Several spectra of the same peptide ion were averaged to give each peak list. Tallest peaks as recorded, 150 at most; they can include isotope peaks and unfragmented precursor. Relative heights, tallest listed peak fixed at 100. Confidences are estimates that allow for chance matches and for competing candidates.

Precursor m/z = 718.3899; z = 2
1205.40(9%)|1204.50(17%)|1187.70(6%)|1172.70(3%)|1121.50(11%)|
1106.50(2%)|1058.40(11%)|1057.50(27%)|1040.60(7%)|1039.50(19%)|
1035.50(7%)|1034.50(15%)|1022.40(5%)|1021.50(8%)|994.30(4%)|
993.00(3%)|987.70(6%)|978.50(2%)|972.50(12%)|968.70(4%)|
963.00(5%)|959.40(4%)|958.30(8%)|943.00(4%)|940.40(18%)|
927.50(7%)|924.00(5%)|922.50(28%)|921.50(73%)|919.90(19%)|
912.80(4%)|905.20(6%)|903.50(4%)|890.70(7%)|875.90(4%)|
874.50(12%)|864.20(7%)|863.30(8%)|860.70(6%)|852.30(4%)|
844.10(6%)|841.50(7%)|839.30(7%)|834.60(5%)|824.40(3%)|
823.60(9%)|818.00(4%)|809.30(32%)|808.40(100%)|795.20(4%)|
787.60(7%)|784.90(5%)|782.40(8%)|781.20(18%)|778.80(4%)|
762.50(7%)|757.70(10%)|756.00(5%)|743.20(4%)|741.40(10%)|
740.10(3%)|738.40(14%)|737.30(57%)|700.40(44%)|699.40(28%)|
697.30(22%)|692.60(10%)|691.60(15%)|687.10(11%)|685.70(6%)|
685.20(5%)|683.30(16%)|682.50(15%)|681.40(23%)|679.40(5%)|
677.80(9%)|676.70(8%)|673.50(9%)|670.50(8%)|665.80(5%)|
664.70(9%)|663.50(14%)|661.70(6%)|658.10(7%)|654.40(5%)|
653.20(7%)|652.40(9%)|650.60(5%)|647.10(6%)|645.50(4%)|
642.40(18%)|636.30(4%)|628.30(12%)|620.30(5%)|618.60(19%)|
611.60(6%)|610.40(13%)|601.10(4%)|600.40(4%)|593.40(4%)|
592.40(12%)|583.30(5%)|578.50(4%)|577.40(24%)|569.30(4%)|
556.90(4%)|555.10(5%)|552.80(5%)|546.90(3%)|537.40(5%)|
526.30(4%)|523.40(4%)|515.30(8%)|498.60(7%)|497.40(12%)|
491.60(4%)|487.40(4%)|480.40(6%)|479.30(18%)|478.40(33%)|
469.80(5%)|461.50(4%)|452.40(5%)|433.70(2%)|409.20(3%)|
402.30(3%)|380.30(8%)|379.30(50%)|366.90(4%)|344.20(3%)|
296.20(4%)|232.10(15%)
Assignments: 232.10 -> y2 | 379.30 -> y3 | 380.30 -> y3 13C | 402.30 -> b5 | 478.40 -> y4 | 497.40 -> b6-H2O | 515.30 -> b6 | 577.40 -> y5 | 578.50 -> y5 13C | 610.40 -> b7-H2O | 611.60 -> b7-H2O 13C | 628.30 -> b7 | 681.40 -> b8-H2O | 699.40 -> b8 | 737.30 -> y6 | 738.40 -> y6 13C | 808.40 -> y7 | 809.30 -> y7 13C | 841.50 -> b9-H2O | 921.50 -> y8 | 922.50 -> y8 13C | 940.40 -> b10-H2O | 1034.50 -> y9 | 1035.50 -> y9 13C | 1039.50 -> b11-H2O | 1040.60 -> b11-H2O 13C | 1057.50 -> b11 | 1058.40 -> b11 13C | 1121.50 -> y10 | 1204.50 -> b12 | 1205.40 -> b12 13C
Peptide: LGGSSLLAC[Carbamidomethyl]VVFGR
Conf.: 0.99
Other possibilities: none found
Mods: carbamidomethylation on C9; Formula: C63H106N18O18S; Bond coverage: 9 of 13; Source protein: Fumarate reductase (osm1, O13755); Location: 476-489; Stretches of unproven order: L1-S4, G13-R14

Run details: Sample organism: Schizosaccharomyces pombe. Peptides were fragmented with CID. Low-resolution MS/MS; allow 0.5 m/z on fragment masses.